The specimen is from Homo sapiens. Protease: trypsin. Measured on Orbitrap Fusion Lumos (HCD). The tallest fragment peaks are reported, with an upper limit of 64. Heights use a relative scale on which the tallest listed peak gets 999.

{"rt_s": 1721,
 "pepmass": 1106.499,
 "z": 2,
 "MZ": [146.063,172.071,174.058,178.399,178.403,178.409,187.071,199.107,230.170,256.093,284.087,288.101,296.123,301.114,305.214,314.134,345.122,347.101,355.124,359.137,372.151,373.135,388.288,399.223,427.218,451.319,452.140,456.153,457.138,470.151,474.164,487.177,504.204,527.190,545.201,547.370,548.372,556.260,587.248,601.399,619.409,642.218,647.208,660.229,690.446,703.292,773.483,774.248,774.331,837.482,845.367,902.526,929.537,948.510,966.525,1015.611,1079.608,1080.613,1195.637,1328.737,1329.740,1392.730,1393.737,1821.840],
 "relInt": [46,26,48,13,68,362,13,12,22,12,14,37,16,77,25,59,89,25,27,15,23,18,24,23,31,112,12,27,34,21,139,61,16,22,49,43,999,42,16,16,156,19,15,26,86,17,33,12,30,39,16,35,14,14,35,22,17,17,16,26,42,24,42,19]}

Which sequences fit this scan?
[Acetyl]-MNGEADC[Carbamidomethyl]PTDLEM[Oxidation]AAPK[TMTpro] (99%)

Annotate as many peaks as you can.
[(146.063, "a1"), (172.071, "internal-NG"), (174.058, "b1"), (187.071, "internal-GE"), (199.107, "internal-PT"), (288.101, "b2"), (296.123, "internal-PTD-H2O"), (301.114, "internal-NGE"), (305.214, "tag ion"), (314.134, "internal-PTD"), (345.122, "b3"), (347.101, "internal-ADC[Carbamidomethyl]"), (359.137, "internal-C[Carbamidomethyl]PT"), (372.151, "internal-NGEA"), (373.135, "internal-GEAD"), (427.218, "internal-PTDL"), (451.319, "y1"), (456.153, "b4-H2O"), (457.138, "b4-NH3"), (474.164, "b4"), (527.190, "b5-H2O"), (545.201, "b5"), (548.372, "y2"), (556.260, "internal-PTDLE"), (601.399, "y3-H2O"), (619.409, "y3"), (642.218, "b6-H2O"), (660.229, "b6"), (690.446, "y4"), (703.292, "internal-PTDLEM[Oxidation]"), (773.483, "y5-CH4SO"), (837.482, "y5"), (902.526, "y6-CH4SO"), (948.510, "y6-H2O"), (966.525, "y6"), (1015.611, "y7-CH4SO"), (1079.608, "y7"), (1080.613, "y7+i"), (1328.737, "y10-CH4SO"), (1329.740, "y10-CH4SO+i"), (1392.730, "y10")]